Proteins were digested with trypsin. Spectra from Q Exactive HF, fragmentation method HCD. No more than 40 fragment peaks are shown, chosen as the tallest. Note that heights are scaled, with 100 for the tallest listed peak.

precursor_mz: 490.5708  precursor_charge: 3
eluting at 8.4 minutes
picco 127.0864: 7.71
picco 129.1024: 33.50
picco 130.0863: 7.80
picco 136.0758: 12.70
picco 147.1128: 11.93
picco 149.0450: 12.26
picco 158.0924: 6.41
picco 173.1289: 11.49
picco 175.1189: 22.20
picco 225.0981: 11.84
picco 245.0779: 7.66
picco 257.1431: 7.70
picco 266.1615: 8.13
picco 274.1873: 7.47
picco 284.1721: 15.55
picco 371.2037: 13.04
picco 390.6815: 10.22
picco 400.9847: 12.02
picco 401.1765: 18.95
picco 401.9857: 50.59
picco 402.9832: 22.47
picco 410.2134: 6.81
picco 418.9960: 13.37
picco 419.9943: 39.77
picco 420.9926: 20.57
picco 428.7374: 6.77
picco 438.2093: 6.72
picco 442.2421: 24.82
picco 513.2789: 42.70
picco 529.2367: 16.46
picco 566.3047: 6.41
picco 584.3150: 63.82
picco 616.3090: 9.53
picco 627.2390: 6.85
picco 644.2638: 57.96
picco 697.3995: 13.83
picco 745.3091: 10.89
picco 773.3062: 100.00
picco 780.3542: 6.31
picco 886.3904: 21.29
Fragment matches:
ion	m/z
b6	773.3062
y6	584.3150
b5	644.2638
y5	513.2789
y1-H2O	129.1024
y4	442.2421
b7	886.3904
b3	401.1765
b4	529.2367
y2	284.1721
y7	697.3995
y3	371.2037
y1	147.1128
internal SH	225.0981
a6	745.3091
y2-H2O	266.1615
y1-NH3	130.0863
y5 2+	257.1431
internal ED	245.0779
b5-NH3	627.2390
y6-H2O	566.3047
Top candidate: REDQDELAAASHK
Est. probability: 99%
Runners-up: none close
Molecular formula: C59H96N20O24
Calculated mass: 1468.6906 Da
Order taken from the database: R1-D3